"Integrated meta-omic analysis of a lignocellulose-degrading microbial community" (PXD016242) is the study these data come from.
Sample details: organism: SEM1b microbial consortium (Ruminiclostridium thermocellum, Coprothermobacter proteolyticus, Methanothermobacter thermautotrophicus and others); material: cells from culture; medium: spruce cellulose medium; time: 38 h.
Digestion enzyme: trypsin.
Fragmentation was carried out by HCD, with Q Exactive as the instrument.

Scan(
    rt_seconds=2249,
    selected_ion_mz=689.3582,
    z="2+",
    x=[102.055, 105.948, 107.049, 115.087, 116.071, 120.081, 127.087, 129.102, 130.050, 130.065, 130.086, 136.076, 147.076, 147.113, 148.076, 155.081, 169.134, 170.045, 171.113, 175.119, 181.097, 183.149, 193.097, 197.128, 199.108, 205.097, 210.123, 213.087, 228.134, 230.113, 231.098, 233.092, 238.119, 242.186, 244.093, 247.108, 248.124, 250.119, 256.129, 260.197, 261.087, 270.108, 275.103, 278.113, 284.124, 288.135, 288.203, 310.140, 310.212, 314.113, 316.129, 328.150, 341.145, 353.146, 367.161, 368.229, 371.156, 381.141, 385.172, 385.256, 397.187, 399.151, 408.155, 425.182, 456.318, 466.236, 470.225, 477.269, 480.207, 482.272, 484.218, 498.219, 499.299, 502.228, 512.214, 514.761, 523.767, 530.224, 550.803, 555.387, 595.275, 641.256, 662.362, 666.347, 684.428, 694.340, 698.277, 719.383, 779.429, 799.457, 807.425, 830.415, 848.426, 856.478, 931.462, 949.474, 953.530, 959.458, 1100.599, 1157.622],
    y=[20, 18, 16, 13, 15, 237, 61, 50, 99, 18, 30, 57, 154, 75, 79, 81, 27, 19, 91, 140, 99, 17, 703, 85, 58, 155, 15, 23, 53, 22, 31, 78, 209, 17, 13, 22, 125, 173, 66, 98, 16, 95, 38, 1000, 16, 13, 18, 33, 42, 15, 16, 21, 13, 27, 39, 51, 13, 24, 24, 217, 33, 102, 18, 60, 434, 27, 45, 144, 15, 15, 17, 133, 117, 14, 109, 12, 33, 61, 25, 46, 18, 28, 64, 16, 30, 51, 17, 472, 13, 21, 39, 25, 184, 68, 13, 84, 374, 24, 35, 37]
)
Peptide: [Carbamidomethyl]-YGFPGDEVPVIK - 80% / none of these - 20%
Observed mass: 1376.702 Da
Ion assignments: 102.055: imm E, 120.081: imm F, 127.087: PG-CO internal, 129.102: y1-H2O, 130.086: y1-NH3, 136.076: imm Y, 147.113: y1, 155.081: PG internal, 169.134: VP-CO internal, 193.097: a1, 197.128: VP internal, 205.097: GF internal, 242.186: y2-H2O, 250.119: a2, 260.197: y2, 270.108: PGD internal, 278.113: b2, 310.212: PVI internal, 397.187: a3, 399.151: PGDE internal, 425.182: b3, 456.318: y4, 477.269: y9++, 498.219: PGDEV internal, 550.803: y10++, 555.387: y5, 595.275: PGDEVP internal, 684.428: y6, 799.457: y7, 856.478: y8, 953.530: y9, 1100.599: y10, 1157.622: y11